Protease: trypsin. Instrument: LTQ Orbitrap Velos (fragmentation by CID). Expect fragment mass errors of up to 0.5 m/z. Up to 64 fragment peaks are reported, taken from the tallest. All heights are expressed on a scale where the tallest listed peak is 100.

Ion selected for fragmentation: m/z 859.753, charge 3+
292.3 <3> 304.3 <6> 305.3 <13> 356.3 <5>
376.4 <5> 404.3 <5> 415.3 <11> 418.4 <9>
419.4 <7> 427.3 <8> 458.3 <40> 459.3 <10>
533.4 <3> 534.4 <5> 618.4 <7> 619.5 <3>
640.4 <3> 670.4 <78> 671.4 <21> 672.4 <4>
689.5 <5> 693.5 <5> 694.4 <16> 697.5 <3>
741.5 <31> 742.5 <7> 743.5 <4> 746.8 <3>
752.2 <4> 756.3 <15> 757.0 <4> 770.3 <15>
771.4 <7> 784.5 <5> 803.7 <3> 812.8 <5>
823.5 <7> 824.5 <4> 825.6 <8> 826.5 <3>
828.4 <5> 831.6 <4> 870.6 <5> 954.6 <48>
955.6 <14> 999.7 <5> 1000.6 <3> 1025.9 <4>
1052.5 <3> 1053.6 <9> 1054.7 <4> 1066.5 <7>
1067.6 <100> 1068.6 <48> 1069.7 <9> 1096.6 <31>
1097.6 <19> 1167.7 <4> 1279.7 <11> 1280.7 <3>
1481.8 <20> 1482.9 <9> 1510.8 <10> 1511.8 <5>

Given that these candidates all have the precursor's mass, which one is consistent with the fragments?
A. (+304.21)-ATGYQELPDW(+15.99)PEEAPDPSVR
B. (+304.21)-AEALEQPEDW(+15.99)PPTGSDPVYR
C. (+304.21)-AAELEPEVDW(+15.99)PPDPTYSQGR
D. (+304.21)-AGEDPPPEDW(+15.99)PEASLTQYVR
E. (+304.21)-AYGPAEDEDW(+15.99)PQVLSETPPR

Option A, (+304.21)-ATGYQELPDW(+15.99)PEEAPDPSVR. Matched b and y fragment ions: 17 for A, 3 for B, 7 for C, 5 for D and 2 for E.

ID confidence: probable
Peak annotations:
ion	m/z
b7	1067.6
y6	670.4
b6 or b14++	954.6
b7 13C	1068.6
y4	458.3
y7	741.5
y10	1096.6
y6 13C	671.4
b10	1481.8
y10 13C	1097.6
y13++	756.3
b9	1279.7
y13	1510.8
y4 13C	459.3
b10 13C	1482.9
b5	825.6
y7 13C	742.5
y8	870.6
b3	534.4
y13 13C	1511.8
b1	376.4
y14++	812.8
y9	999.7
b4	697.5
b5 13C	826.5
b9 13C	1280.7
y9 13C	1000.6